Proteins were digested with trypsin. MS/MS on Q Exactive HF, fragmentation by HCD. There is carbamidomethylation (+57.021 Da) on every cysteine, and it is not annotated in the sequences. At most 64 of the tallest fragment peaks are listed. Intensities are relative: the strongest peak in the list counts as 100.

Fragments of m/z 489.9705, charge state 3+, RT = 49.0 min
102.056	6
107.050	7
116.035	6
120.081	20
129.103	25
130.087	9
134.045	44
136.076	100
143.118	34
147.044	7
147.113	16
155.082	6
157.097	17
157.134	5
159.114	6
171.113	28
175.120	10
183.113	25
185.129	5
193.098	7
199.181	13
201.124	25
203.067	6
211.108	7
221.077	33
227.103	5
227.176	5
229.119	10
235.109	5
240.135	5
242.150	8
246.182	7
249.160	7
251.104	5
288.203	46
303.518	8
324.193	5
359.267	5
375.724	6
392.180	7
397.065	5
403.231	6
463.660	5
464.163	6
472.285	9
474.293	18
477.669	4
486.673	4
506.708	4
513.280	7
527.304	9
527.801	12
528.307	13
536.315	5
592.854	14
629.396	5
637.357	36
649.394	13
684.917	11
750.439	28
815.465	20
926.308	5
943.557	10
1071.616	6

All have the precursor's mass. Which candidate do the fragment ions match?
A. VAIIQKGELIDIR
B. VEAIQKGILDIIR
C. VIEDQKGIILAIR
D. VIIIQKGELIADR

Candidate A. b and y ions matched: 13 for A, 5 for B, 3 for C and 2 for D.

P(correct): 99%
Labelled peaks: [(175.120, "y(1) +R"), (288.203, "y(2) +I"), (403.231, "y(3) +D"), (629.396, "y(5) +LI"), (815.465, "y(7) +GE"), (943.557, "y(8) +K"), (472.285, "y(8) 2+"), (1071.616, "y(9) +Q"), (536.315, "y(9) 2+"), (592.854, "y(10) 2+ +I"), (649.394, "y(11) 2+ +I"), (684.917, "y(12) 2+ +A"), (171.113, "b(2) +VA"), (527.304, "y(9)-H2O 2+"), (527.801, "y(9)-NH3 2+"), (143.118, "a(2)"), (102.056, "imm E"), (528.307, "y(9)-NH3 2+ isotope")]